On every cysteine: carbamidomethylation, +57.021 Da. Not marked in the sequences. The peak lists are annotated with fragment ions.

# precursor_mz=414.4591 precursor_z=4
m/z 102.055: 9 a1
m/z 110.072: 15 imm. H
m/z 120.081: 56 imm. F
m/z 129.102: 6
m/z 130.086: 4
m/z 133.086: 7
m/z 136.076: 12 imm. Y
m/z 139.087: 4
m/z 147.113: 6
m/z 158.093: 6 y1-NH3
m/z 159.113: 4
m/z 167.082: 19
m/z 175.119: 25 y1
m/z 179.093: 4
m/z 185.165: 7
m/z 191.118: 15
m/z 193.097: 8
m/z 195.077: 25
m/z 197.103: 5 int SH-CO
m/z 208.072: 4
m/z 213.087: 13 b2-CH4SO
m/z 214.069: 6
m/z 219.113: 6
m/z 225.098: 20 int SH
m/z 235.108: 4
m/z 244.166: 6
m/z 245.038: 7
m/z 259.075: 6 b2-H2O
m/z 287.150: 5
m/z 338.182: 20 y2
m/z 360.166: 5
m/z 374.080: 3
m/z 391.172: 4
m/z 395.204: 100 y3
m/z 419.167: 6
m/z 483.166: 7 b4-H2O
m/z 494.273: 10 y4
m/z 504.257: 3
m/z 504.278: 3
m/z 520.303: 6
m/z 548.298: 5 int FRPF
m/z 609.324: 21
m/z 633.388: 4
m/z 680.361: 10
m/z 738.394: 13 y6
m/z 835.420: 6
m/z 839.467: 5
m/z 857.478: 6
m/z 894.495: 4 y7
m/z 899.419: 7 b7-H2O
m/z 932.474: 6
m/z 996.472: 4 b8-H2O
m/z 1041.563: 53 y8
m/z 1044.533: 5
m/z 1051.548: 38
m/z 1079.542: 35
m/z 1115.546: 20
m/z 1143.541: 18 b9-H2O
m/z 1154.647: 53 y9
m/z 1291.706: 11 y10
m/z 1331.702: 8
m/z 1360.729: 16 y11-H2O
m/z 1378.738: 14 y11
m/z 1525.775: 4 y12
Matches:
#1 EM(ox)SHIFRPFVGYR (0.99)
Share of listed intensity explained: 60% | Cleavages seen: 11 of 12 | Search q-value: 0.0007 | Observed mass: 1653.807 Da | Order not fixed by the main ion series: P8-F9

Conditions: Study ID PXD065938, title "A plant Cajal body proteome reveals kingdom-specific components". Sample from Nicotiana benthamiana. Peptides were produced with trypsin as the protease. Processing: isotope clusters collapsed and converted to charge 1; other peaks left as measured.